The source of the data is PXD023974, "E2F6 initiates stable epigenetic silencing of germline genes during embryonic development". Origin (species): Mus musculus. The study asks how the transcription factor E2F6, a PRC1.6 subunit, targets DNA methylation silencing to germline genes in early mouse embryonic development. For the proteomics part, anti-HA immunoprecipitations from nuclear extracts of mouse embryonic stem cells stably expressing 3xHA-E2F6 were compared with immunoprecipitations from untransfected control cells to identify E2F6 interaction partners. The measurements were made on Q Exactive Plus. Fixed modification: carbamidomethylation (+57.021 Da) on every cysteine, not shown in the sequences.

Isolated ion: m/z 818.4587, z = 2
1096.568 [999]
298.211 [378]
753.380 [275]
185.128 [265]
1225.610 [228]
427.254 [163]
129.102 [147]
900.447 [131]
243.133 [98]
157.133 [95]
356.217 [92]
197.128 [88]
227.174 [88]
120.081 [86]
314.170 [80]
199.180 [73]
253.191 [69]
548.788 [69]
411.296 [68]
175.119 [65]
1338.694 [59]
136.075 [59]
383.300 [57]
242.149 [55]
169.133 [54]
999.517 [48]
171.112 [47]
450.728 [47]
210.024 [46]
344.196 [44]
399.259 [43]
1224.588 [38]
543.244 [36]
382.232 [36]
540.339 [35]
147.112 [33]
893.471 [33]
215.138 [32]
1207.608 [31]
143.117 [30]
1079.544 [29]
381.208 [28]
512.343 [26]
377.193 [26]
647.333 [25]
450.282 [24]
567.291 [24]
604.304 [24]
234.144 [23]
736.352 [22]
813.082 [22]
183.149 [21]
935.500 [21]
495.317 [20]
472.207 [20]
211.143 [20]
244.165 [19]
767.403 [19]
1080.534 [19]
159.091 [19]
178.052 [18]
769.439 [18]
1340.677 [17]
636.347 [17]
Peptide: LALLEPVFPIACHR [0.99]
Chemical formula: C76H122N20O18S; Precursor error: +3.8 ppm; Share of listed intensity explained: 79%; Protein: M-phase phosphoprotein 8 (Mphosph8, Q3TYA6); Location: 740-753; Observed mass: 1634.903 Da
Marked peaks:
* 120.081 = Imm-F
* 157.133 = a2
* 169.133 = internal-PV-CO
* 175.119 = y1
* 183.149 = internal-PI-CO
* 185.128 = b2
* 197.128 = internal-PV
* 199.180 = internal-LL-CO
* 211.143 = internal-PI
* 215.138 = internal-LE-CO
* 227.174 = internal-LL
* 243.133 = internal-LE
* 298.211 = b3
* 344.196 = internal-PVF
* 356.217 = internal-LLE
* 383.300 = a4
* 411.296 = b4
* 427.254 = internal-ALLE
* 450.728 = y7^2
* 472.207 = y3
* 512.343 = a5
* 540.339 = b5
* 543.244 = y4
* 548.788 = y9^2
* 604.304 = y10-H2O^2
* 736.352 = y6-NH3
* 753.380 = y6
* 900.447 = y7
* 999.517 = y8
* 1079.544 = y9-NH3
* 1080.534 = y9-NH3 M+1
* 1096.568 = y9
* 1207.608 = y10-H2O
* 1225.610 = y10
* 1338.694 = y11